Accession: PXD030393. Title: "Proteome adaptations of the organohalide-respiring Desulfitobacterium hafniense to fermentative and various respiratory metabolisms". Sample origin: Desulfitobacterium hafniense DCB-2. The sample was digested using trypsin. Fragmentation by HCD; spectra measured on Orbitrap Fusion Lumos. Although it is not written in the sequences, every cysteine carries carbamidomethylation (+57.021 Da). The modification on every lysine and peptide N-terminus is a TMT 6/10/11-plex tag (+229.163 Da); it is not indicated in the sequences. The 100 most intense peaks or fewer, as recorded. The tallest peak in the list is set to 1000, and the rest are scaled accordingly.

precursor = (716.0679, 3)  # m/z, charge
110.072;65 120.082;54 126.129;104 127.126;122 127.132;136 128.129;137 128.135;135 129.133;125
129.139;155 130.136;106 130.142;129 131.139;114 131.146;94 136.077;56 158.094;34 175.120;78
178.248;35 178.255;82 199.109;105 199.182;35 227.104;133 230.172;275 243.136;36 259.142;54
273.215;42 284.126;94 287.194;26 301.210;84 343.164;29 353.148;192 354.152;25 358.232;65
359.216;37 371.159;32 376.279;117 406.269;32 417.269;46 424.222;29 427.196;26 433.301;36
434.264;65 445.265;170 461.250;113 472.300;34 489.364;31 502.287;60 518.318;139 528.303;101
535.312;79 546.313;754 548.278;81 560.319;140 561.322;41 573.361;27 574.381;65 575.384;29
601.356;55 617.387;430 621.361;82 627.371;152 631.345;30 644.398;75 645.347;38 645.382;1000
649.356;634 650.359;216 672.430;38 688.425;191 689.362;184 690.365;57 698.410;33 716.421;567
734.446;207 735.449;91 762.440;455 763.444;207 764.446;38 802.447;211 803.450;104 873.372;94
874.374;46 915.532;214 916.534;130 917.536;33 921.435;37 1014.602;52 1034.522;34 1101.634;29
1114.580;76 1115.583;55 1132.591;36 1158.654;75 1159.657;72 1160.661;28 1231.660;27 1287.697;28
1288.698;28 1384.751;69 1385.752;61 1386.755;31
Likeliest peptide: GFTNIPEGSVLIEVGQTR (firm)
Formula: C92[13C]4H157N24[15N]O30
Precursor error: +8.7 ppm
Share of listed intensity explained: 52%
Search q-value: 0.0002
Observed mass: 2145.182 Da
Annotation:
y1: 175.120
y4: 461.250
y5: 560.319
y6: 689.362
y7: 802.447
y8: 915.532
y9: 1014.602
y10: 1101.634
y11: 1158.654
y12: 1287.697
y13: 1384.751
b1: 287.194
b2: 434.264
b3: 535.312
b4: 649.356
b5: 762.440
b9: 1132.591
b10: 1231.660
y1-NH3: 158.094
y2-NH3: 259.142
b4-H2O: 631.345
b9-H2O: 1114.580
a2: 406.269
a4: 621.361
a5: 734.446
internal-PEG: 284.126
internal-PEGS: 371.159
Imm-F: 120.082
cleaved tag: 230.172
tag reporter: 126.129
tag reporter: 127.126
tag reporter: 127.132
tag reporter: 128.129
tag reporter: 128.135
tag reporter: 129.133
tag reporter: 129.139
tag reporter: 130.136
tag reporter: 130.142
tag reporter: 131.139
tag reporter: 131.146
y5 M+1: 561.322
b4 M+1: 650.359
y6 M+1: 690.365
a5 M+1: 735.449
b5 M+1: 763.444
b5 M+2: 764.446
y7 M+1: 803.450
y8 M+1: 916.534
y8 M+2: 917.536
b9-H2O M+1: 1115.583
y11 M+1: 1159.657
y11 M+2: 1160.661
y12 M+1: 1288.698
y13 M+1: 1385.752
y13 M+2: 1386.755